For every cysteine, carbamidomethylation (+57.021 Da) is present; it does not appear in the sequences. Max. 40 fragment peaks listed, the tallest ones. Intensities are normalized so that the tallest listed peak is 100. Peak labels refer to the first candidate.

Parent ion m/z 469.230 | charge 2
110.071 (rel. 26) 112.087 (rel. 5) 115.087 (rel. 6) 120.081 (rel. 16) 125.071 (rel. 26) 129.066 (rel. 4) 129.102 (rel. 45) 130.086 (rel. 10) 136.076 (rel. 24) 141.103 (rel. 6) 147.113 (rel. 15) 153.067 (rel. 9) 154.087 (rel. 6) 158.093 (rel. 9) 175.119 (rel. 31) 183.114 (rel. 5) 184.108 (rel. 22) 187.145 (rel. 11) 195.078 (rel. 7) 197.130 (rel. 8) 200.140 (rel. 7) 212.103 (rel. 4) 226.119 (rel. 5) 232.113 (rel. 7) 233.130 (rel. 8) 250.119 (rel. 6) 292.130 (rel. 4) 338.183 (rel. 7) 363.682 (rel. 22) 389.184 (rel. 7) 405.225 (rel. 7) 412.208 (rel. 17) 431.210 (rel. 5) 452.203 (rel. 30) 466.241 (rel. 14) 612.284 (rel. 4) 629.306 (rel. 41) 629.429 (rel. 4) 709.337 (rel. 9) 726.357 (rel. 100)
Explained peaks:
  175.119 y1+
  338.183 y2+
  466.241 y3+
  629.306 y4+
  726.357 y5+
  363.682 y5++
  412.208 y6++
  212.103 b2+
  158.093 y1-NH3+
  612.284 y4-NH3+
  709.337 y5-NH3+
  195.078 b2-NH3+
  292.130 b3-NH3+
  184.108 a2+
  389.184 internal PYQ
  112.087 Imm-R-NH3
  136.076 Imm-Y
First choice: NPPYQYR (prob. 99%)
Formula: C43H60N12O12 | Monoisotopic mass: 936.4454 Da | Protein: Chondroitin sulfate synthase 1 (CHSY1, Q86X52) | Protein positions: 308-314 | Species: Homo sapiens

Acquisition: Organism: Homo sapiens. Conditions of this sample: material: integrin adhesion complexes from keratinocytes; time: 72 h culture; extract: DTBP-crosslinked integrin adhesion complex isolation, in-gel trypsin digestion. Proteins were cut into peptides with trypsin. Instrument of acquisition: Q Exactive HF.